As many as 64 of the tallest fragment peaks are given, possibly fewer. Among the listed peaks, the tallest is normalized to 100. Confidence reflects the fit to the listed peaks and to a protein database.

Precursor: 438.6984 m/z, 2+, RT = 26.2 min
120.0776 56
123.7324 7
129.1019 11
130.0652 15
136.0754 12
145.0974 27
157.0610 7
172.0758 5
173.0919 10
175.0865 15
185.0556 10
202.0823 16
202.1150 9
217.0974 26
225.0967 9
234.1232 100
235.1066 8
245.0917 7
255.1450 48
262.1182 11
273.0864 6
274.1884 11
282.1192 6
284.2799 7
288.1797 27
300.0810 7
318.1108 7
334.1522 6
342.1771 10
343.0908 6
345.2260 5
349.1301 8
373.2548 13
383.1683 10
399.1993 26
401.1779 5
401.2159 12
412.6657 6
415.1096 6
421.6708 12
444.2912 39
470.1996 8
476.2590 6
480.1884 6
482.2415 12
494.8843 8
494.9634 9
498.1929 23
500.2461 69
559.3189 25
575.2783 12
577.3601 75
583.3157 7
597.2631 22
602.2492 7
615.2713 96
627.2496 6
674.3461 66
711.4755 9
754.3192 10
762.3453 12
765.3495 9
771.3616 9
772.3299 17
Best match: NFDTGSHV
Probability: 0.99
Modified residues: none | Molecular formula: C37H53N11O14 | Precursor error: +5.6 ppm | Matched intensity: 36% | From protein: Programmed cell death 1 ligand 2 (PDCD1LG2, Q9BQ51) | Protein's organism: Homo sapiens | Order not shown by the fragments: H7-V8
Peak annotations: 234.12 (a2), 245.09 (b2-NH3), 255.15 (y2), 262.12 (b2), 282.12 (internal-GSH), 342.18 (y3), 383.17 (internal-TGSH), 399.20 (y4), 500.25 (y5), 597.26 (y6-H2O), 615.27 (y6), 762.35 (y7)

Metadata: The biological material was derived from Homo sapiens. Cryomilled cell lysis, HLA-I immunoaffinity purification with W6/32, acid elution, RP-HPLC fractionation pooled into 9 pools, iRT peptides spiked; DDA LC-MS/MS on Q Exactive Plus. Experimental condition: strain: C1R.B*35:01; material: B-lymphoblastoid cells; genotype: transfected with HLA-B*35:01; treatment: uninfected; extract: HLA class I peptides immunopurified with W6/32 antibody; fraction: pool 8. The peptides were not produced by a protease digestion step.